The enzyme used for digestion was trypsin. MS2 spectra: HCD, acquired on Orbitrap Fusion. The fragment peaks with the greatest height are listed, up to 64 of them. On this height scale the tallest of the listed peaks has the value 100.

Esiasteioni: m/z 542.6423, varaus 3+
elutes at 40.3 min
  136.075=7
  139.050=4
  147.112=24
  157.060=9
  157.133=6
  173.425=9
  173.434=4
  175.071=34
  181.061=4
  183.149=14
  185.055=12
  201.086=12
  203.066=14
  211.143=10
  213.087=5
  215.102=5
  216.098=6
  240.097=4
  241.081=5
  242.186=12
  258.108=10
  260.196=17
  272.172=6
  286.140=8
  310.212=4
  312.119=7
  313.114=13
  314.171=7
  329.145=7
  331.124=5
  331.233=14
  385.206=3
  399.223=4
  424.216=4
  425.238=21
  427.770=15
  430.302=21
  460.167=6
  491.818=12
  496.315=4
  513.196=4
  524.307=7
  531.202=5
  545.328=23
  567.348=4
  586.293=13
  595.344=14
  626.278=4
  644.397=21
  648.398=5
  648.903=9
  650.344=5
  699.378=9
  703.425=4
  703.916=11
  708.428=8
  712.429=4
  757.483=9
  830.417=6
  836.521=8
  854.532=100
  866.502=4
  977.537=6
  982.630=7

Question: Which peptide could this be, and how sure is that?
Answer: DSQEALKPLVDVALK
Confidence: 99%

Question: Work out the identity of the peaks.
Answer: 147.112 is y1; 175.071 is a2; 183.149 is internal PL-CO; 185.055 is b2-H2O; 201.086 is internal EA; 203.066 is b2; 211.143 is internal PL; 215.102 is internal VD; 216.098 is internal SQ; 240.097 is internal QE-H2O; 242.186 is y2-H2O; 258.108 is internal QE; 260.196 is y2; 286.140 is internal DVA; 310.212 is internal PLV; 313.114 is b3-H2O; 314.171 is internal EAL; 329.145 is internal QEA; 331.124 is b3; 331.233 is y3; 385.206 is internal VDVA; 399.223 is internal DVAL; 425.238 is internal PLVD; 427.770 is y8^2; 430.302 is y4; 460.167 is b4; 491.818 is y9^2; 513.196 is b5-H2O; 524.307 is internal PLVDV; 531.202 is b5; 545.328 is y5; 595.344 is internal PLVDVA; 626.278 is b6-H2O; 644.397 is y6; 648.398 is y12^2; 703.425 is y13-H2O^2; 703.916 is y13-NH3^2; 712.429 is y13^2; 757.483 is y7; 836.521 is y8-H2O; 854.532 is y8; 982.630 is y9

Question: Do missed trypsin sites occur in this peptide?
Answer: None present.

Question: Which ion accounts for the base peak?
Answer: m/z 854.532 is identified as y8, representing the last 8 residues (PLVDVALK), charge 1+.

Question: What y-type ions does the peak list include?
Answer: y1, y2, y3, y4, y5, y6, y7, y8, y9, y12 and y13.